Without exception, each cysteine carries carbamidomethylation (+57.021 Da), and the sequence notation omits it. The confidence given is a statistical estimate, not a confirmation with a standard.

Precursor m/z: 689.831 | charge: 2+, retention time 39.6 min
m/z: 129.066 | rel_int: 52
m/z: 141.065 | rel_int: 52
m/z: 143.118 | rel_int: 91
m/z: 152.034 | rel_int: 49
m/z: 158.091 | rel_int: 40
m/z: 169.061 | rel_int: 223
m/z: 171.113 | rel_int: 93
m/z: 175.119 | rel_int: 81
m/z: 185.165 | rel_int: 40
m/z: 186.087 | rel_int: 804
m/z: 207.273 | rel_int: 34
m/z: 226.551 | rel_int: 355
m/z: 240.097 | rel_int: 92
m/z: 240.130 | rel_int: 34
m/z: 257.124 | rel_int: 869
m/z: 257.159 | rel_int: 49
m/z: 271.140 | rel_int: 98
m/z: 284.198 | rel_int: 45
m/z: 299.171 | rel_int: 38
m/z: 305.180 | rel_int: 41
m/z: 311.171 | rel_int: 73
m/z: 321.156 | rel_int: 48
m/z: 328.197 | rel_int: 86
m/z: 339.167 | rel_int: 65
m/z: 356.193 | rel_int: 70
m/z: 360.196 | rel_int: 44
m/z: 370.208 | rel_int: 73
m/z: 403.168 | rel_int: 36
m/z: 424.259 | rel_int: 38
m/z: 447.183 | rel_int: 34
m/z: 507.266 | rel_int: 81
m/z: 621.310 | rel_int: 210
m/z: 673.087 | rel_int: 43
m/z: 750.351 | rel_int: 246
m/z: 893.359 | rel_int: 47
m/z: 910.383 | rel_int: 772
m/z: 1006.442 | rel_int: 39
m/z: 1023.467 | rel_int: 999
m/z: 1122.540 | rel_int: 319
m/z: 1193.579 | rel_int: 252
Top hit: GQAVLCENFNAR
Probability correct: 99%
Mods: only the fixed ones | Formula: C57H91N19O19S | Matched intensity: 84% | Bond coverage: 9 of 11 | Neutral mass: 1377.647 Da | Residues the ladder does not order: G1-Q2, N10-A11
Peaks accounted for:
y1: 175.12
y3: 360.20
y4: 507.27
y5: 621.31
y6: 750.35
y7: 910.38
y8: 1023.47
y9: 1122.54
y10: 1193.58
b2: 186.09
b3: 257.12
b4: 356.19
y7-NH3: 893.36
y7-NH3 2+: 447.18
y8-NH3: 1006.44
b2-NH3: 169.06
b3-NH3: 240.10
b4-NH3: 339.17
a2: 158.09
a4: 328.20
internal AV-CO: 143.12
internal AV: 171.11
internal AVL: 284.20
internal QAV: 299.17
internal LCE: 403.17

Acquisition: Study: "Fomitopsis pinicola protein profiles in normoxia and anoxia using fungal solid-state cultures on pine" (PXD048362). Sample species: Fomitopsis pinicola. Digestion enzyme: trypsin. The peptides were measured on Orbitrap Exploris 480.